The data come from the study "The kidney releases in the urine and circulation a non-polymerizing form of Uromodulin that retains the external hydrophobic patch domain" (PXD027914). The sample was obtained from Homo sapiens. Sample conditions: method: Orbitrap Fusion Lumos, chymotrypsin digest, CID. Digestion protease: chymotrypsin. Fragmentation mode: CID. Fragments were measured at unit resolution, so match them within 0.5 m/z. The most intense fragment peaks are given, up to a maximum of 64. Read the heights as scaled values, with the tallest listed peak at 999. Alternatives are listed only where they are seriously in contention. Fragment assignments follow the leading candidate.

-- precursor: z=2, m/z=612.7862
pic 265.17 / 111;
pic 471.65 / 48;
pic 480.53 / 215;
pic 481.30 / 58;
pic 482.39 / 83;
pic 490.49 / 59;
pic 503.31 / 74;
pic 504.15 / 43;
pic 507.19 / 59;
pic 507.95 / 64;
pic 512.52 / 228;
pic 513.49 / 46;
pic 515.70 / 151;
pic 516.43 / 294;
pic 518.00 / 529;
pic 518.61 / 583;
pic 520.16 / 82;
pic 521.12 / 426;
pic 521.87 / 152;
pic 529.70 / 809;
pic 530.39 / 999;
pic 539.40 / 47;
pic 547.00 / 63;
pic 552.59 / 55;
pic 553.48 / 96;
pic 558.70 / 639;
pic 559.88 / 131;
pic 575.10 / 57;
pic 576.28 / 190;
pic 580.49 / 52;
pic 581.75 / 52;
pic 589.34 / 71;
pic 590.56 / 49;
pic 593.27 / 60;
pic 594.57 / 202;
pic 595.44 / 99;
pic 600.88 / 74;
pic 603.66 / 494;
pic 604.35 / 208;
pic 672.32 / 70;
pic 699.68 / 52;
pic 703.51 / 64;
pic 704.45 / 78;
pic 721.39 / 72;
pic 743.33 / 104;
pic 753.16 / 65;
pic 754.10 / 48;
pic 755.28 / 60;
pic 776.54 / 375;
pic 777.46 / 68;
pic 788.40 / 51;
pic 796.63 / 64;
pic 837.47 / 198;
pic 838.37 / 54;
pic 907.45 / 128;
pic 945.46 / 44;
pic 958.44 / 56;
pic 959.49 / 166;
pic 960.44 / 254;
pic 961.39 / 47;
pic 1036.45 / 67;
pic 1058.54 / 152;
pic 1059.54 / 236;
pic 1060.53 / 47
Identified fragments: 265.17 -> y2 +VF | 593.27 -> y5 +RGD | 721.39 -> y6 +Q | 907.45 -> y7 +W | 1036.45 -> y8 +E | 518.61 -> y8^2 | 788.40 -> b6 | 960.44 -> b8 +GD | 1059.54 -> b9 +V | 530.39 -> b9^2 | 576.28 -> y5-NH3 | 703.51 -> y6-H2O | 704.45 -> y6-NH3 | 553.48 -> y9-H2O^2 | 603.66 -> parent-H2O^2 | 961.39 -> b8 isotope | 1060.53 -> b9 isotope
Putative IDs: {"TSEWQRGDVF": "firm, 99%"}
Elemental formula: C54H77N15O18 | Precursor error: +0.6 ppm | Share of listed intensity explained: 34% | Bonds covered: 7 of 9 | Observed mass: 1223.558 Da | Cleavage: one end was not made by the enzyme